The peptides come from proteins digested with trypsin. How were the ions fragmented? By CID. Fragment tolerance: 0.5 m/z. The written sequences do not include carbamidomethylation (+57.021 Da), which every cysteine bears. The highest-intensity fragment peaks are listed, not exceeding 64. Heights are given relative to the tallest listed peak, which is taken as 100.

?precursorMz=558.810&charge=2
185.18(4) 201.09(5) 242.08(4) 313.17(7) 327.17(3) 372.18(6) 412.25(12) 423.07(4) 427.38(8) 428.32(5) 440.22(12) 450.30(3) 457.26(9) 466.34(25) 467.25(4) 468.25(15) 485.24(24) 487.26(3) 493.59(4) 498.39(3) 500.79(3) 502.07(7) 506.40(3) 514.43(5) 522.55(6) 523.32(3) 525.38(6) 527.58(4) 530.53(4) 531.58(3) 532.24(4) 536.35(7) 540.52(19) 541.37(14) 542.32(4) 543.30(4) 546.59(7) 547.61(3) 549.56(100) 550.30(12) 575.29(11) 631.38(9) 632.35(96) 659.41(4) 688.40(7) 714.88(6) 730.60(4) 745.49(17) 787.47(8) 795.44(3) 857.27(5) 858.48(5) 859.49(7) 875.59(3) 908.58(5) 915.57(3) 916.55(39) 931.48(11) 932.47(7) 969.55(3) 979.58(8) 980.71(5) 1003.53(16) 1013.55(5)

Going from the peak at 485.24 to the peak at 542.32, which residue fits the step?
A residue mass of 57.02, that of glycine (G), matches the observed gap of 57.08.

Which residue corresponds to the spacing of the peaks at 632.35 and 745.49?
The residue matching the gap of 113.14 is leucine or isoleucine (L/I), residue mass 113.08.

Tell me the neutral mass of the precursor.
Multiplying (m/z − 1.00728) by 2 gives a neutral mass of 1115.605 Da.

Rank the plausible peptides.
LSGNIGYVASK[+8.0142], confident, 99%

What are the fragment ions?
b2: 201.09
y2: 242.08
y3: 313.17
b4: 372.18
y4: 412.25
a5: 457.26
b5-NH3: 468.25
b5: 485.24
b6: 542.32
prec-H2O++: 549.56
y5: 575.29
y6: 632.35
b7-NH3: 688.40
y7: 745.49
b8-NH3: 787.47
b9-NH3: 858.48
y8: 859.49
b9: 875.59
y9: 916.55
y10: 1003.53